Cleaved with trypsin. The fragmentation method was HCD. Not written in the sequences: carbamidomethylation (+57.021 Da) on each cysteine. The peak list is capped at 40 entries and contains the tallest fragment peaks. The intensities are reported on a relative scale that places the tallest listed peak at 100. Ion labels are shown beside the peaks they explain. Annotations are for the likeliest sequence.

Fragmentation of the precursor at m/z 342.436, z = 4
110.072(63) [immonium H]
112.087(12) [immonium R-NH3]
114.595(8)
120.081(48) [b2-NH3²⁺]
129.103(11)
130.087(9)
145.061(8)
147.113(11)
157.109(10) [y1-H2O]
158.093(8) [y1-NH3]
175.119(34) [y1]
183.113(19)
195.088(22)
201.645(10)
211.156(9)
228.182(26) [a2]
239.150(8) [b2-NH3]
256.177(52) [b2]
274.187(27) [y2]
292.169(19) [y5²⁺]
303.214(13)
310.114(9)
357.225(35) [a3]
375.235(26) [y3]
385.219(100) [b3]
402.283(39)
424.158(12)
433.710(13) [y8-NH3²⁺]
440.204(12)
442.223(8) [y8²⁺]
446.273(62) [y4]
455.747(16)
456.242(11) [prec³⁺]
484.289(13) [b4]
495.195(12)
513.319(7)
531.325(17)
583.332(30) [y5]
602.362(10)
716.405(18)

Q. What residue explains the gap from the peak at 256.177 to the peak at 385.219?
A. Difference 129.042, in line with glutamate (E) (residue mass 129.043).

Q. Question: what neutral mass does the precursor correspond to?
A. The value is 1365.715 Da, the product of (m/z − 1.00728) and 4.

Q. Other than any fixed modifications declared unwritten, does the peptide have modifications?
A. None to report.

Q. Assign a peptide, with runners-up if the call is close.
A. RVEVNGEHATVR, high

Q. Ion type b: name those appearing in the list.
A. b2, b3 and b4.

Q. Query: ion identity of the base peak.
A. The identity of the m/z 385.219 peak is b3: the first 3 residues (RVE), charge 1+.

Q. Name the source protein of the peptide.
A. Tubulin-specific chaperone E (TBCE, Q15813), residues 13 to 24.

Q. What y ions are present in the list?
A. y1, y2, y3, y4, y5 and y8.